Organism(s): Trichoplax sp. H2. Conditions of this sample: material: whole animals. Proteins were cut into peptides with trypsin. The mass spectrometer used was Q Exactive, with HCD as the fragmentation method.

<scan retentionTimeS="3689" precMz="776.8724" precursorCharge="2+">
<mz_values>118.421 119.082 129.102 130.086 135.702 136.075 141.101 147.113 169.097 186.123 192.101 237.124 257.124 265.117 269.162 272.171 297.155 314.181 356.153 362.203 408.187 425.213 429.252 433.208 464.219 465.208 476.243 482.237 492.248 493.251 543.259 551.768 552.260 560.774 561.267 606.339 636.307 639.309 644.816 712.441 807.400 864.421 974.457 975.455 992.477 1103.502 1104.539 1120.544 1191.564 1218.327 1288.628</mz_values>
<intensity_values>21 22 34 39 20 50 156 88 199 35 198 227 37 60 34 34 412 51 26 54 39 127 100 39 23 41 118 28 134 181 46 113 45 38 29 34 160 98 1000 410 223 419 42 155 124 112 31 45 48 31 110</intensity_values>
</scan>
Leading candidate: YTPAQQGPAYNSGAK
Confidence: 99%
Other contenders: none close
Error: -1.0 ppm
Bond coverage: 9 of 14
Precursor neutral mass: 1551.730 Da
Stretches of unproven order: Y1-T2, P3-A4, P8-A9, S12-A14
Explained peaks: 129.102 (y(1)-18) | 130.086 (y(1)-17) | 136.075 (immonium Y) | 141.101 (int(PA-28)) | 147.113 (y(1)) | 169.097 (int(PA)) | 237.124 (a(2)) | 257.124 (int(QQ)) | 265.117 (b(2)) | 297.155 (int(PAQ)) | 362.203 (y(4)) | 425.213 (int(PAQQ)) | 433.208 (b(4)) | 476.243 (y(5)) | 482.237 (int(PAQQG)) | 543.259 (b(5)-18) | 551.768 (y(11)-18^2) | 552.260 (y(11)-17^2) | 560.774 (y(11)^2) | 561.267 (b(5)) | 636.307 (y(13)-17^2) | 639.309 (y(6)) | 644.816 (y(13)^2) | 807.400 (y(8)) | 864.421 (y(9)) | 975.455 (y(10)-17) | 992.477 (y(10)) | 1103.502 (y(11)-17) | 1120.544 (y(11)) | 1288.628 (y(13))